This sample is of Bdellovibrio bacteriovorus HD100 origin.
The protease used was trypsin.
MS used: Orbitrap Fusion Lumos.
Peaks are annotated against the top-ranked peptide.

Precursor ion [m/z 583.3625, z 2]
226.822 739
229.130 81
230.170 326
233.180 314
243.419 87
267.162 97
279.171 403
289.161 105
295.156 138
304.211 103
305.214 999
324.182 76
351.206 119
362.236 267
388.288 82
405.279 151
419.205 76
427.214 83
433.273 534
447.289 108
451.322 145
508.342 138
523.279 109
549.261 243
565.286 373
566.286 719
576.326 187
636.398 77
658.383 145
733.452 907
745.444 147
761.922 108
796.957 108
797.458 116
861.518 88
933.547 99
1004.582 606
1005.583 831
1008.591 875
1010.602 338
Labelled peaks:
| m/z | ion |
|---|---|
| 451.322 | y1 +K(tmtpro) |
| 508.342 | y2 +G |
| 733.452 | y5 +AGP |
| 433.273 | b2 +(tmtpro)-AG |
| 658.383 | b5 +AGP |
| 405.279 | a2 |
| 305.214 | cleaved tag |
Candidate peptides:
1) (tmtpro)-AGAGPGK(tmtpro) | 65%
2) (tmtpro)-GAAGPGK(tmtpro) | 20%